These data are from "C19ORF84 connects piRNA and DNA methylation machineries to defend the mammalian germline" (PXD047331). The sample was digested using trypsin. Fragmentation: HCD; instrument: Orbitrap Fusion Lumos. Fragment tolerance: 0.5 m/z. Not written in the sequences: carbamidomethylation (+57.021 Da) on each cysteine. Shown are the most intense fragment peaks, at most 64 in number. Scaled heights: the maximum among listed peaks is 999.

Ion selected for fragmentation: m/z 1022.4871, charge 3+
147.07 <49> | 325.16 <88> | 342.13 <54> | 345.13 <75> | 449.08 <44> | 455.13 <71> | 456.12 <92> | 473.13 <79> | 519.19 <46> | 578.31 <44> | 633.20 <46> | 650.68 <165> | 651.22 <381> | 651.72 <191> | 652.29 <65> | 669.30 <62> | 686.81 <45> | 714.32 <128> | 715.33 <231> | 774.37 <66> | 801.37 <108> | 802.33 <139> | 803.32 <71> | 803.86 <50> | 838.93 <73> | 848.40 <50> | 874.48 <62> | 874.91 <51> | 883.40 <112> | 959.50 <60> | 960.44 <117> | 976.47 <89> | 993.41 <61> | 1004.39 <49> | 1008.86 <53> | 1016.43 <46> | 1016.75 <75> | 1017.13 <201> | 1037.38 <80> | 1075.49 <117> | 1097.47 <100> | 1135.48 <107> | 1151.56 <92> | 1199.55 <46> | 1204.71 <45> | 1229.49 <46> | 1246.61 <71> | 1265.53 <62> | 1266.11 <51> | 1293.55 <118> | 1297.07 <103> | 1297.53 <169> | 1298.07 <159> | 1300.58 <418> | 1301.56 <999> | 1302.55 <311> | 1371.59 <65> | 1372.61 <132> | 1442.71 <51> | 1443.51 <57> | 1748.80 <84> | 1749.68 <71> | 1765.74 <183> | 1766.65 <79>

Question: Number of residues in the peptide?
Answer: 29 residues.

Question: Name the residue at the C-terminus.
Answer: Arginine, symbol R.

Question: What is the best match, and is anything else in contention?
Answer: QSEQPVKPVGPVM[Oxidation]DDAAPEDSASPVSQQR - very high

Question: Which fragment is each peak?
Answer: 345.13 = b3+, 455.13 = b4-H2O+, 456.12 = b4-NH3+, 473.13 = b4+, 650.68 = y12++, 669.30 = b6+, 714.32 = y6+, 801.37 = y7+, 838.93 = b16-H2O++, 874.48 = b17-H2O++, 883.40 = b17++, 959.50 = y9+, 976.47 = b9-NH3+, 993.41 = b9+, 1016.75 = p-H2O+++, 1097.47 = b21++, 1135.48 = y22++, 1229.49 = b12-NH3+, 1246.61 = b12+, 1265.53 = b25-H2O++, 1297.53 = y25++, 1300.58 = y12+, 1371.59 = y13+, 1442.71 = y14+, 1443.51 = y14+ isotope, 1748.80 = b17-NH3+, 1749.68 = b17-NH3+ isotope, 1765.74 = b17+, 1766.65 = b17+ isotope